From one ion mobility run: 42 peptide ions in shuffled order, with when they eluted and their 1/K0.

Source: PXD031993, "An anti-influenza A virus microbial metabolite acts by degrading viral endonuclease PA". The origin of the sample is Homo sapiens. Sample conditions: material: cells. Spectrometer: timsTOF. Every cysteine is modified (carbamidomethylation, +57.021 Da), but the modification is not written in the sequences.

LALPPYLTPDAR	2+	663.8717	64.9	0.960
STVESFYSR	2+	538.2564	26.9	0.867
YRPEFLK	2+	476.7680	25.4	0.886
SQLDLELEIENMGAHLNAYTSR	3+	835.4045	80.8	0.970
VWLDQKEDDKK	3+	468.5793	13.0	0.761
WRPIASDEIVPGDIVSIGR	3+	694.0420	69.2	0.879
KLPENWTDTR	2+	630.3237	24.4	0.947
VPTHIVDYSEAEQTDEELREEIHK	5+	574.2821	46.2	0.865
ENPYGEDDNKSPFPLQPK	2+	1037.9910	41.5	1.191
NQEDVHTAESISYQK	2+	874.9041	17.3	1.109
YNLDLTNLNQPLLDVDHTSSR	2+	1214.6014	69.8	1.295
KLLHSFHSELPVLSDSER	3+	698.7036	39.6	0.898
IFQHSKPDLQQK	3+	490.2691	10.5	0.807
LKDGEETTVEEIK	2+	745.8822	18.8	1.047
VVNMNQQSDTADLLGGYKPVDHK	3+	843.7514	41.6	1.014
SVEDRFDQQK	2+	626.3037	11.6	0.929
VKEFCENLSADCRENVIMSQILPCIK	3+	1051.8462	69.6	1.081
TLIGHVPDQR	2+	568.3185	20.5	0.912
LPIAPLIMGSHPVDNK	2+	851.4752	59.0	1.191
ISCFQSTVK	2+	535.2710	20.4	0.880
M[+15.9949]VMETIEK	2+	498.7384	17.9	0.817
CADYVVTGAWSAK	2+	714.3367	43.8	0.989
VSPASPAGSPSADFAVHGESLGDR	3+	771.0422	39.7	0.950
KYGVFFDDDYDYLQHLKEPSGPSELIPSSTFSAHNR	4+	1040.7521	71.4	1.187
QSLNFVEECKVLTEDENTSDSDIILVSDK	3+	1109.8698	85.3	1.238
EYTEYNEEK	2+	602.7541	10.8	0.951
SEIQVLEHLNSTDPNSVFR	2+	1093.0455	62.9	1.259
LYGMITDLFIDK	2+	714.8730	82.4	1.029
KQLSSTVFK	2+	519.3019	15.9	0.868
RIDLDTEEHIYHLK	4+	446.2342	36.7	0.765
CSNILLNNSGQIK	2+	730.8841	36.8	1.035
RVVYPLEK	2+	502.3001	20.0	0.870
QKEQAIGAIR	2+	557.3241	11.7	0.889
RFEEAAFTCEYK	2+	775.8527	31.8	1.039
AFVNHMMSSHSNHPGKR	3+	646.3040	7.7	0.882
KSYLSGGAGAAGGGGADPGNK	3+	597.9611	12.4	0.934
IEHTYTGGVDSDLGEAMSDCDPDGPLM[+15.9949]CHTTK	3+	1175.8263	46.2	1.155
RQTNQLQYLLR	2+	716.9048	39.4	1.021
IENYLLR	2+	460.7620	39.9	0.825
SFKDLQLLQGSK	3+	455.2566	42.9	0.777
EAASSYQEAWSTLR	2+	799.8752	48.2	1.059
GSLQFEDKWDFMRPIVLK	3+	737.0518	72.8	0.955